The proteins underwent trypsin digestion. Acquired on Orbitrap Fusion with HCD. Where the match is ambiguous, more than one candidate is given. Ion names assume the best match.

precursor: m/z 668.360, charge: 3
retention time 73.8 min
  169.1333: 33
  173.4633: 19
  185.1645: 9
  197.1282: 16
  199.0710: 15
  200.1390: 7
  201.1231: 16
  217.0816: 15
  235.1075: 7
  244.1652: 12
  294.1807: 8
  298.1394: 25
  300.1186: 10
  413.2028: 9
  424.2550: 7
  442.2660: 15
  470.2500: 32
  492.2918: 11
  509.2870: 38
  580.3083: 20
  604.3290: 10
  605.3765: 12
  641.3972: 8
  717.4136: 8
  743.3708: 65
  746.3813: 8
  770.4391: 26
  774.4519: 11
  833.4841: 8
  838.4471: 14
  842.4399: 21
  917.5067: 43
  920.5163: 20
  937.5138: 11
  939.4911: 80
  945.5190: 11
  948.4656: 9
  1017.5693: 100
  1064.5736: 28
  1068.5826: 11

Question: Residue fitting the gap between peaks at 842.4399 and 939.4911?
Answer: The gap amounts to 97.0512; the matching residue is proline (P) at residue mass 97.0528.

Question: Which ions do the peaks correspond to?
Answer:
  294.1807 y2
  580.3083 y6
  743.3708 y7
  842.4399 y8
  939.4911 y9
  470.2500 y9++
  200.1390 b2
  641.3972 b6
  770.4391 b7
  917.5067 b8
  1064.5736 b9
  169.1333 internal-PV-CO
  197.1282 internal-PV
  235.1075 internal-YA
  442.2660 internal-TLNL

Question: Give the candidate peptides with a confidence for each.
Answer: {"KATLNLEFFPVYAGSAFK": "99%"}

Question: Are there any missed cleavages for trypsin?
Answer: It contains 1, located after K1.

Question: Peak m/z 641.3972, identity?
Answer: The signal at m/z 641.3972 is annotated b6: the first 6 residues (KATLNL), charge 1+.

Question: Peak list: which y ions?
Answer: y2, y6, y7, y8 and y9.